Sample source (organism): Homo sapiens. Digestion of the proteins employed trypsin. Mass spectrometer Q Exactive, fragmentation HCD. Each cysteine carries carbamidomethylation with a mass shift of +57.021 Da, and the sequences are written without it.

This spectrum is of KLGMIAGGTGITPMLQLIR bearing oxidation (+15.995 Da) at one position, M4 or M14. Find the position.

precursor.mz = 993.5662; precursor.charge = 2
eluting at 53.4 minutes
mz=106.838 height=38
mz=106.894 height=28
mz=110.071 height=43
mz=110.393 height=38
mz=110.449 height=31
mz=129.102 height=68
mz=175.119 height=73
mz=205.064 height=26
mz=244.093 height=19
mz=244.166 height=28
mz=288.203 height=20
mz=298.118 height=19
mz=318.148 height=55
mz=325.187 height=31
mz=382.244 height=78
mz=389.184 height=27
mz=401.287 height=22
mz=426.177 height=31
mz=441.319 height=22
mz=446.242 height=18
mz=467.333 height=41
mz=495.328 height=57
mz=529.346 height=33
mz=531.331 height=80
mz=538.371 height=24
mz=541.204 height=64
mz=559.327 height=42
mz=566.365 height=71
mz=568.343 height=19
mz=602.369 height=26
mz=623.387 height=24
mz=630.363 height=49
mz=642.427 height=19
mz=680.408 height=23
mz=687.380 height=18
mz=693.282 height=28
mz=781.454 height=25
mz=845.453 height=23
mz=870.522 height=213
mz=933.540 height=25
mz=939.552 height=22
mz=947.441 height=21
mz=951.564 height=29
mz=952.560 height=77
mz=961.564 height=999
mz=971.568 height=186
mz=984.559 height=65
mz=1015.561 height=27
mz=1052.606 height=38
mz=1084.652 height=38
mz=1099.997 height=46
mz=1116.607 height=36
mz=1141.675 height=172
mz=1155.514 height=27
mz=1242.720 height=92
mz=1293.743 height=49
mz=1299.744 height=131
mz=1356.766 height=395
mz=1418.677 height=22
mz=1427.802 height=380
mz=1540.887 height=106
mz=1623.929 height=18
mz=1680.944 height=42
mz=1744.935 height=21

The fragment evidence, y7 at 870.522, y13 at 1356.766 and y14 at 1427.802, agrees with M4 but not with M14. Site = M4; peptide = KLGM[+15.9949]IAGGTGITPMLQLIR.

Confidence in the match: 99%
Marked peaks: 961.564 = precursor-CH4SO++, 1356.766 = y13, 1427.802 = y14, 870.522 = y7, 971.568 = y8, 1141.675 = y10, 1299.744 = y12, 1540.887 = y15, 1242.720 = y11, 531.331 = a5, 382.244 = b4-CH4SO, 175.119 = y1, 566.365 = b6-CH4SO, 984.559 = precursor-H2O++, 495.328 = b5-CH4SO, 318.148 = int. LGM[+15.9949], 630.363 = b6, 559.327 = b5, 1680.944 = y17-CH4SO, 1084.652 = y9, 1052.606 = b12-CH4SO, 1116.607 = b12, 529.346 = y4, 951.564 = b11-CH4SO, 1015.561 = b11, 389.184 = int. GM[+15.9949]IA, 602.369 = a6, 205.064 = int. GM[+15.9949], 781.454 = b9-CH4SO, 623.387 = b7-CH4SO, 680.408 = b8-CH4SO, 845.453 = b9, 401.287 = y3, 1744.935 = y17, 288.203 = y2, 642.427 = y5, 687.380 = b7, 446.242 = b4, 1623.929 = y16-CH4SO